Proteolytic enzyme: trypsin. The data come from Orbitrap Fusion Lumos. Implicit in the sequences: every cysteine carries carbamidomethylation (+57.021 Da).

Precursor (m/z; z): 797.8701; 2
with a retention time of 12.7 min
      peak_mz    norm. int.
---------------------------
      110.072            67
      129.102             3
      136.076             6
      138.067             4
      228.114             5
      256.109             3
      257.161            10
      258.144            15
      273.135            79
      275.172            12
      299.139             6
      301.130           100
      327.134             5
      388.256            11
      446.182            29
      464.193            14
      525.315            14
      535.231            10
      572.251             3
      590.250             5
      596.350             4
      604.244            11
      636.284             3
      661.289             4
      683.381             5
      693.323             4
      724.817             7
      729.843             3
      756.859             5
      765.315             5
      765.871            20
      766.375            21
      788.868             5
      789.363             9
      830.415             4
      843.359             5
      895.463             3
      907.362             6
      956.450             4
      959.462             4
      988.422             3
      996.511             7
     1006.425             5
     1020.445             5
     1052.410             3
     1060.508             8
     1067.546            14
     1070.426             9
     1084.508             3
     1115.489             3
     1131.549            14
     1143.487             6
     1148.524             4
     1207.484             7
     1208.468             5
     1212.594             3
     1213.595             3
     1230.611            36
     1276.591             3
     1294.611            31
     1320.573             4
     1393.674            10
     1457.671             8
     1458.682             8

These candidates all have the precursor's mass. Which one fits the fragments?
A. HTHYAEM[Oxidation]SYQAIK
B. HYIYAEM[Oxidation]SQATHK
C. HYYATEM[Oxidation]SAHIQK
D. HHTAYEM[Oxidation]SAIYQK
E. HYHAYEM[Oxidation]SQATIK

C, i.e. HYYATEM[Oxidation]SAHIQK. Matched b and y ions: 2 for A, 4 for B, 21 for C, 5 for D and 4 for E.

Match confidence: 0.99
Interpreted peaks: y2 at 275.172 | y3 at 388.256 | y4 at 525.315 | y5 at 596.350 | y6 at 683.381 | y7 at 830.415 | y8 at 959.462 | y9 at 1060.508 | y10 at 1131.549 | y11 at 1294.611 | y12 at 1457.671 | b2 at 301.130 | b3 at 464.193 | b4 at 535.231 | b5 at 636.284 | b6 at 765.315 | b9 at 1070.426 | b10 at 1207.484 | b10^2 at 604.244 | b11 at 1320.573 | b12^2 at 724.817 | y1-H2O at 129.102 | y2-H2O at 257.161 | y2-NH3 at 258.144 | y8-CH4SO at 895.463 | y9-CH4SO at 996.511 | y10-CH4SO at 1067.546 | y11-CH4SO at 1230.611 | y11-H2O at 1276.591 | y12-CH4SO at 1393.674 | b3-H2O at 446.182 | b9-CH4SO at 1006.425 | b9-H2O at 1052.410 | b10-CH4SO at 1143.487 | a2 at 273.135 | precursor-CH4SO^2 at 765.871 | precursor-H2O^2 at 788.868 | precursor-NH3^2 at 789.363 | int YY-CO at 299.139 | int YY at 327.134 | immonium H at 110.072 | immonium Y at 136.076 | precursor-CH4SO^2 13C at 766.375 | y12 13C at 1458.682